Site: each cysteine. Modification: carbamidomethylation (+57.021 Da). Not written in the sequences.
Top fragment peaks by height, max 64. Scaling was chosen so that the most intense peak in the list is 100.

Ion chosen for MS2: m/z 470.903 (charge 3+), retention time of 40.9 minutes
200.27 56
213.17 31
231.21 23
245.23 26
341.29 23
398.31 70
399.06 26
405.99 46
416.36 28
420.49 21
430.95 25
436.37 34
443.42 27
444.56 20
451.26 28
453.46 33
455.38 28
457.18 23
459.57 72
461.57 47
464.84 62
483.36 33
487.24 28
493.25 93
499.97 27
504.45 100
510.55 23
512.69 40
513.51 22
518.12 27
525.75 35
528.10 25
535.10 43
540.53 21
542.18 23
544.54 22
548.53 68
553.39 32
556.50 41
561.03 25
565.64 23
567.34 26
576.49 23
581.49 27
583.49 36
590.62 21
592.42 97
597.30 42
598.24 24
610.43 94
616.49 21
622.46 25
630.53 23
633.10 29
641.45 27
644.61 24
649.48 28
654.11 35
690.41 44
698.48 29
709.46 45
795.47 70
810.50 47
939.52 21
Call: NLDEETVGHQLR, probability 0.99
Formula: C58H95N19O22
Intensity explained: 25%
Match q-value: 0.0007
Protein match: Protein phosphatase 1 regulatory subunit (PPP1R12B, A0A6J0SPH2)
Protein positions: 763-774
Taxon: Pogona vitticeps
Precursor neutral mass: 1409.687 Da
Residues whose order the peaks leave open: N1-D3, Q10-R12
Peaks accounted for:
200.27: a2
398.31: y3-H2O
405.99: y7(2+)
416.36: y3
535.10: y9(2+)
553.39: y4
592.42: y10(2+) or y5-H2O
610.43: y5
709.46: y6
810.50: y7
939.52: y8

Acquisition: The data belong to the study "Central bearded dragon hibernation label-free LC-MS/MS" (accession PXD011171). The specimen is from Pogona vitticeps. The digest was prepared with trypsin. Run on Orbitrap Fusion Lumos. Fragment tolerance: 0.5 m/z.